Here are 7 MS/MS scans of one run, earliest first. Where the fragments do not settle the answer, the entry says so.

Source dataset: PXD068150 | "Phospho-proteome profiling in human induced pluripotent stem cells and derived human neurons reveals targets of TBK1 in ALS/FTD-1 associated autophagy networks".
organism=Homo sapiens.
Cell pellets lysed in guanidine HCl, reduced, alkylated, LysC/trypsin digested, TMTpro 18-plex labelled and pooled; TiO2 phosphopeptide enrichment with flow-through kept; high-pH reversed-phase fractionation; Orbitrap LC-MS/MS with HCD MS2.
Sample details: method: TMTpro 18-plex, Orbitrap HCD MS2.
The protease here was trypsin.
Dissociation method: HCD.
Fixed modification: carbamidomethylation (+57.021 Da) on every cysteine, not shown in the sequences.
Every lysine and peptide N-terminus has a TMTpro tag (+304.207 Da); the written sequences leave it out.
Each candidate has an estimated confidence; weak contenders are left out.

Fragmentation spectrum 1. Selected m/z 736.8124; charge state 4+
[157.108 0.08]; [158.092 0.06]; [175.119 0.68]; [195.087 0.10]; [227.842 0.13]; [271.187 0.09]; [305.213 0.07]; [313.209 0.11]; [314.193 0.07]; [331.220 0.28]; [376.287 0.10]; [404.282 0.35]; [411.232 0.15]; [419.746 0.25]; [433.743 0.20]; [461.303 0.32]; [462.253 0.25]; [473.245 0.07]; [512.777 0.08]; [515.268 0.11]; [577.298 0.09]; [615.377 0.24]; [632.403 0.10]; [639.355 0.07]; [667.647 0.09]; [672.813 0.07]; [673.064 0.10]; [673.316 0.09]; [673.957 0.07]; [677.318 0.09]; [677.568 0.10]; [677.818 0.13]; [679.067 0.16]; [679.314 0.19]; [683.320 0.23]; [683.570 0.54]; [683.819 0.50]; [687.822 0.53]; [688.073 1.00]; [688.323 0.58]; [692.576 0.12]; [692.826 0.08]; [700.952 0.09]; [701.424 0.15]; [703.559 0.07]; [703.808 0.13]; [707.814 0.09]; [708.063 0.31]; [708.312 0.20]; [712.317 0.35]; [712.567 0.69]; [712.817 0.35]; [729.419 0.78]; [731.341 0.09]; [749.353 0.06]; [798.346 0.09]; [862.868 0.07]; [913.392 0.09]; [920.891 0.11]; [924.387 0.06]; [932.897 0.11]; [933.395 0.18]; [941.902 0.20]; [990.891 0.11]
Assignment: VGPGNHGTEGS(+79.97)GGERHSDTDS(+79.97)DRR
Certainty: 45%
Other possibilities: VGPGNHGTEGSGGERHS(+79.97)DTDS(+79.97)DRR (confidence 20%); VGPGNHGTEGS(+79.97)GGERHS(+79.97)DTDSDRR (confidence 20%); VGPGNHGTEGS(+79.97)GGERHSDT(+79.97)DSDRR (confidence 5%)
Source protein: Translocation protein SEC62 (SEC62, Q99442)
Residues: 325-348
Annotated peaks (first sequence): 157.108 -> y1-H2O; 158.092 -> y1-NH3; 175.119 -> y1; 305.213 -> cleaved tag; 313.209 -> y2-H2O; 314.193 -> y2-NH3; 331.220 -> y2; 376.287 -> a1; 404.282 -> b1; 433.743 -> b6(2+); 461.303 -> b2; 462.253 -> b7(2+); 512.777 -> b8(2+); 515.268 -> y4-H3PO4; 577.298 -> b9(2+); 615.377 -> b4; 701.424 -> a5; 712.317 -> p-H3PO4(4+); 712.567 -> p-H3PO4(4+) 13C; 712.817 -> p-H3PO4(4+) 13C2; 729.419 -> b5; 731.341 -> y6-H3PO4; 933.395 -> y8-H3PO4; 990.891 -> y18-H3PO4(2+)

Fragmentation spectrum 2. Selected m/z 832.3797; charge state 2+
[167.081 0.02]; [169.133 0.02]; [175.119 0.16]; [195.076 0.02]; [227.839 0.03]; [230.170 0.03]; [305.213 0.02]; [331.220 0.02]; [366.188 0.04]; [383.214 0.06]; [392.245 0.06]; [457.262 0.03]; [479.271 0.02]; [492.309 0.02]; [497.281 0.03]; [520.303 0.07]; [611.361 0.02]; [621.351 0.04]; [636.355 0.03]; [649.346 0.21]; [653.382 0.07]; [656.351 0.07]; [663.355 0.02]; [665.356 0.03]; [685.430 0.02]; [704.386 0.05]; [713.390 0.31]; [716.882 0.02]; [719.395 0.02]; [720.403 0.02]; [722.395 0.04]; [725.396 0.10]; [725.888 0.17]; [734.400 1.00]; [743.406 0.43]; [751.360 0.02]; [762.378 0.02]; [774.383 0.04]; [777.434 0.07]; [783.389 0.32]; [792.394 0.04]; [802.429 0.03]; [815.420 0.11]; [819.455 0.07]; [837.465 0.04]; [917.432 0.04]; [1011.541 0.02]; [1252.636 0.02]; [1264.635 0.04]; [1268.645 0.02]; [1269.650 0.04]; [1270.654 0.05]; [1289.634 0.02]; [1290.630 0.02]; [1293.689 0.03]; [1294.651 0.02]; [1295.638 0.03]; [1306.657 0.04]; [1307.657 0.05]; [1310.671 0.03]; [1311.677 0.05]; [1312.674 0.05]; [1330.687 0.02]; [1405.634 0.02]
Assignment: SQEPS(+79.97)PVGS(+79.97)RR
Certainty: 99%
Precursor error: -0.2 ppm
Source protein: Protein Aster-A (GRAMD1A, Q96CP6)
Residues: 263-273
Annotated peaks: 175.119 -> y1; 305.213 -> cleaved tag; 331.220 -> y2; 392.245 -> b1; 457.262 -> y4-H3PO4; 492.309 -> a2; 520.303 -> b2; 621.351 -> a3; 649.346 -> b3; 653.382 -> y6-H3PO4; 751.360 -> y6; 783.389 -> p-H3PO4(2+); 815.420 -> b5-H3PO4; 917.432 -> y8-H3PO4; 1011.541 -> b7-H3PO4

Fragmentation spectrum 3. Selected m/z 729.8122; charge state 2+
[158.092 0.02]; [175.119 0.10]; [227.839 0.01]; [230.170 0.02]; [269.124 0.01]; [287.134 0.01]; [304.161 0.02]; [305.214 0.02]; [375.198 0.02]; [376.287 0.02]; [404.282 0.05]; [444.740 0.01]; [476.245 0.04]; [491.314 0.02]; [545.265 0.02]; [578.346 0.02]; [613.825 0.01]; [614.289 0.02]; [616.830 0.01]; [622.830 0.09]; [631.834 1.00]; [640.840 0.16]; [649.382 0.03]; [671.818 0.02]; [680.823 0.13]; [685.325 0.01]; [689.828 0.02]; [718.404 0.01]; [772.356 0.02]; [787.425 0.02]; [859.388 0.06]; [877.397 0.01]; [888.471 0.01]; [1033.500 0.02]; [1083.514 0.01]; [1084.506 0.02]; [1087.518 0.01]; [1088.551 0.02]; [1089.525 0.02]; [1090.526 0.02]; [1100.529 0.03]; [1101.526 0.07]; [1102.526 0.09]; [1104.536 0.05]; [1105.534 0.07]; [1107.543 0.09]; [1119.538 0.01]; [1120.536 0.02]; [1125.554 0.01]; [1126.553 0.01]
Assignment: VSSAS(+79.97)S(+79.97)TAER
Certainty: 95%
Precursor error: -1.8 ppm
Source protein: Afadin (AFDN, P55196)
Residues: 560-569
Annotated peaks: 158.092 -> y1-NH3; 175.119 -> y1; 287.134 -> y2-NH3; 304.161 -> y2; 305.214 -> cleaved tag; 375.198 -> y3; 376.287 -> a1; 404.282 -> b1; 476.245 -> y4; 491.314 -> b2; 545.265 -> y5-H3PO4; 578.346 -> b3; 649.382 -> b4; 680.823 -> p-H3PO4(2+); 718.404 -> b5-H3PO4

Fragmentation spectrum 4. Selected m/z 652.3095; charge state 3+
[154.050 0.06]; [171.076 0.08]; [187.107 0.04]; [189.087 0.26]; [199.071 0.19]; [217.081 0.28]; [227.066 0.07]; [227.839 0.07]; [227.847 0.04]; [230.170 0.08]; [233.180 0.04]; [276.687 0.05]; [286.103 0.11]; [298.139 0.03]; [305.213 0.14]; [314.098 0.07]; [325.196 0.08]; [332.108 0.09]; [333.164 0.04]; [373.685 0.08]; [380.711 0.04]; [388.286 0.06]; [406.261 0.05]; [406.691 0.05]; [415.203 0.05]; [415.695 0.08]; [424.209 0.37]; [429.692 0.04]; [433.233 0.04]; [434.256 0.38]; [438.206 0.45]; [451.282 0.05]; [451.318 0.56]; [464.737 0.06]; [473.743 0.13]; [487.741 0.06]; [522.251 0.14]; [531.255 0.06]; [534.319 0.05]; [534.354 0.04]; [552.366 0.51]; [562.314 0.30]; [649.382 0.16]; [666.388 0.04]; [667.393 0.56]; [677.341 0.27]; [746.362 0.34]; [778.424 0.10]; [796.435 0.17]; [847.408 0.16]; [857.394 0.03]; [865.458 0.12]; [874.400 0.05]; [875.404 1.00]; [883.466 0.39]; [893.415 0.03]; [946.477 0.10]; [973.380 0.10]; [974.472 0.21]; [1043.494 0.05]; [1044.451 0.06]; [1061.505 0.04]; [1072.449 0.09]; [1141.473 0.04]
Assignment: EQDS(+79.97)EVSEDTK
Certainty: 99%
Precursor error: +0.1 ppm
Source protein: SWI/SNF complex subunit SMARCC1 (SMARCC1, Q92922)
Residues: 819-829
Annotated peaks: 187.107 -> internal VS; 189.087 -> internal SE-CO; 199.071 -> internal SE-H2O; 217.081 -> internal SE; 276.687 -> y2(2+); 305.213 -> cleaved tag; 314.098 -> internal SED-H2O; 325.196 -> y3-H2O(2+); 332.108 -> internal SED; 406.261 -> a1; 433.233 -> y5-H2O(2+); 434.256 -> b1; 451.318 -> y1; 534.319 -> a2; 534.354 -> y2-H2O; 552.366 -> y2; 562.314 -> b2; 649.382 -> y3-H2O; 667.393 -> y3; 677.341 -> b3; 746.362 -> b4-H3PO4; 778.424 -> y4-H2O; 796.435 -> y4; 865.458 -> y5-H2O; 875.404 -> b5-H3PO4; 883.466 -> y5; 973.380 -> b5; 974.472 -> b6-H3PO4; 1044.451 -> a6; 1061.505 -> b7-H3PO4; 1072.449 -> b6; 1141.473 -> b7-H2O

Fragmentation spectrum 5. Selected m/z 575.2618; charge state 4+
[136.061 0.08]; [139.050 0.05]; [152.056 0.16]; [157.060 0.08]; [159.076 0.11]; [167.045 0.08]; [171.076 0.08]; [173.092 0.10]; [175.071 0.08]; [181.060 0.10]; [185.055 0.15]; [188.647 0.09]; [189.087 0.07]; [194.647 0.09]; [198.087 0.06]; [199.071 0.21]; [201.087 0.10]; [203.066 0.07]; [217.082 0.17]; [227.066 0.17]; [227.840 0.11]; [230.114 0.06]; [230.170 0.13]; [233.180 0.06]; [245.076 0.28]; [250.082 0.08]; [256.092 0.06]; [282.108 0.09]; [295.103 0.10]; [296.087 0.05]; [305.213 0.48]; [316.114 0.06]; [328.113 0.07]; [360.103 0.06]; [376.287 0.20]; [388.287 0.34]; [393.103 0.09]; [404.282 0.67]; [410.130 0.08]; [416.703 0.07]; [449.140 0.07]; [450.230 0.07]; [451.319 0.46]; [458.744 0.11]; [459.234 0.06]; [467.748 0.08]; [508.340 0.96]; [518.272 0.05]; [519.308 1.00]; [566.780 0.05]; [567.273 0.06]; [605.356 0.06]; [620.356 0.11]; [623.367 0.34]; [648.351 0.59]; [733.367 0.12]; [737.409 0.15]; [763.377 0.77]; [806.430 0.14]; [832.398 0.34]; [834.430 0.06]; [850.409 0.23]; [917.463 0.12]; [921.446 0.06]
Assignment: VDEDSAEDTQS(+79.97)NDGK
Certainty: 98%
Precursor error: -0.5 ppm
Source protein: STE20-like serine/threonine-protein kinase (SLK, Q9H2G2)
Residues: 561-575
Annotated peaks: 159.076 -> internal SA; 173.092 -> internal AE-CO; 175.071 -> internal DS-CO; 185.055 -> internal DS-H2O; 189.087 -> internal DT-CO; 199.071 -> internal DT-H2O; 201.087 -> internal AE; 203.066 -> internal DS; 217.082 -> internal DT; 227.066 -> internal DE-H2O; 230.114 -> internal TQ; 245.076 -> internal DE; 305.213 -> cleaved tag; 316.114 -> internal AED; 360.103 -> internal DED; 376.287 -> a1; 404.282 -> b1; 451.319 -> y1; 467.748 -> y6-H3PO4(2+); 508.340 -> y2; 518.272 -> y7-H3PO4(2+); 519.308 -> b2; 605.356 -> y3-H2O; 620.356 -> a3; 623.367 -> y3; 648.351 -> b3; 737.409 -> y4; 763.377 -> b4; 806.430 -> y5-H3PO4; 832.398 -> b5-H2O; 850.409 -> b5; 921.446 -> b6

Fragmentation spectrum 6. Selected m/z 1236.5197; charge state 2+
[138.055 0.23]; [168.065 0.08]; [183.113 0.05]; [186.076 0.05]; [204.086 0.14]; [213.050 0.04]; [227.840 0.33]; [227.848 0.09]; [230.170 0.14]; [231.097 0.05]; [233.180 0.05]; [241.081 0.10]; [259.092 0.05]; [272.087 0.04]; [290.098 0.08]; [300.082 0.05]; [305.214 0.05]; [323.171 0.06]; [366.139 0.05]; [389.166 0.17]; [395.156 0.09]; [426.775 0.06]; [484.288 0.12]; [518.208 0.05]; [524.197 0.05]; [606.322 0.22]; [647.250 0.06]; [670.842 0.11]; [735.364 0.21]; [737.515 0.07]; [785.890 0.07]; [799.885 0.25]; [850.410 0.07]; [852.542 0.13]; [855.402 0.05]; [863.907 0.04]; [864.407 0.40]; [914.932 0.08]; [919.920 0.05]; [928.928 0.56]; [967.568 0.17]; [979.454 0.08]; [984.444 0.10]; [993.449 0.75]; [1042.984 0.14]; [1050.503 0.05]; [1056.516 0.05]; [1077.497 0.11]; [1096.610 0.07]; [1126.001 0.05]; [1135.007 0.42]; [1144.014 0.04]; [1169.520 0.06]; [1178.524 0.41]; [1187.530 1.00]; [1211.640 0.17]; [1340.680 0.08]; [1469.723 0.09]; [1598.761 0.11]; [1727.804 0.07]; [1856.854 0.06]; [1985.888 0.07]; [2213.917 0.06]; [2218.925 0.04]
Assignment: KDDEDEEEEEEVS(+79.97)DS
Certainty: 95%
Precursor error: +0.1 ppm
Source protein: Smad nuclear-interacting protein 1 (SNIP1, Q8TAD8)
Residues: 382-396
Annotated peaks: 231.097 -> internal EE-CO; 241.081 -> internal EE-H2O; 259.092 -> internal EE; 290.098 -> y3-H3PO4; 305.214 -> cleaved tag; 389.166 -> y4-H3PO4; 518.208 -> y5-H3PO4; 647.250 -> y6-H3PO4; 735.364 -> b7(2+); 737.515 -> b1; 799.885 -> b8(2+); 852.542 -> b2; 855.402 -> b9-H2O(2+); 864.407 -> b9(2+); 919.920 -> b10-H2O(2+); 928.928 -> b10(2+); 967.568 -> b3; 984.444 -> b11-H2O(2+); 993.449 -> b11(2+); 1042.984 -> b12(2+); 1077.497 -> b13-H3PO4(2+); 1096.610 -> b4; 1135.007 -> b14-H3PO4(2+); 1187.530 -> p-H3PO4(2+); 1211.640 -> b5; 1340.680 -> b6; 1469.723 -> b7; 1598.761 -> b8; 1727.804 -> b9; 1856.854 -> b10; 1985.888 -> b11

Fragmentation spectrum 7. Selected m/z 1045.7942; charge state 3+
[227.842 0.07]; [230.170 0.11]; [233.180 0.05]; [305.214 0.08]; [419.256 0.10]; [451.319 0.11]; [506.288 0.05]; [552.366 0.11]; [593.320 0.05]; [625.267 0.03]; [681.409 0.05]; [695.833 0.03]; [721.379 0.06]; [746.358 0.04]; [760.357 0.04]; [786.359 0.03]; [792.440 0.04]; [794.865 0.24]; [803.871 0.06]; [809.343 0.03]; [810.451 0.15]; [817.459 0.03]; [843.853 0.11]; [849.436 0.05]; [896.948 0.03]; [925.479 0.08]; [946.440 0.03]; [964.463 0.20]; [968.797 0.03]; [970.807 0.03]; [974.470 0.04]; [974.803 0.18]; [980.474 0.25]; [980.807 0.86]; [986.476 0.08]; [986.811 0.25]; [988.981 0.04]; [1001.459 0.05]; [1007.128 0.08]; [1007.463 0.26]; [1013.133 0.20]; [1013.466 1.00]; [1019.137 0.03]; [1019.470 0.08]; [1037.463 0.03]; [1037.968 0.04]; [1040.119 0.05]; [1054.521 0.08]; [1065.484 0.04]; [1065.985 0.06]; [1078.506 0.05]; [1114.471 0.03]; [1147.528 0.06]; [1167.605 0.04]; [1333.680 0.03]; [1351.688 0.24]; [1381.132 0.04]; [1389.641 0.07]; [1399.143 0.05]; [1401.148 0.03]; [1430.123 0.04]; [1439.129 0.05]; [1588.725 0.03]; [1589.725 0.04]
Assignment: NSSQQDNS(+79.97)SRES(+79.97)PSLEDEETK
Certainty: 85%
Other possibilities: NSSQQDNSS(+79.97)RES(+79.97)PSLEDEETK (confidence 10%)
Precursor error: +1.0 ppm
Source protein: Remodeling and spacing factor 1 (RSF1, Q96T23)
Residues: 216-236
Annotated peaks (first sequence): 305.214 -> cleaved tag; 419.256 -> b1; 451.319 -> y1; 506.288 -> b2; 552.366 -> y2; 593.320 -> b3; 681.409 -> y3; 695.833 -> b10-H3PO4(2+); 721.379 -> b4; 760.357 -> b11-H3PO4(2+); 792.440 -> y4-H2O; 809.343 -> b11(2+); 810.451 -> y4; 843.853 -> b12-H3PO4(2+); 849.436 -> b5; 896.948 -> y13-H3PO4(2+); 925.479 -> y5; 964.463 -> b6; 1013.133 -> p-H3PO4(3+); 1037.463 -> y15-H3PO4(2+); 1037.968 -> y15-H3PO4(2+) 13C; 1040.119 -> p-NH3(3+); 1054.521 -> y6; 1078.506 -> b7; 1114.471 -> b17-H3PO4(2+); 1147.528 -> b8-H3PO4; 1167.605 -> y7; 1333.680 -> y9-H2O; 1351.688 -> y9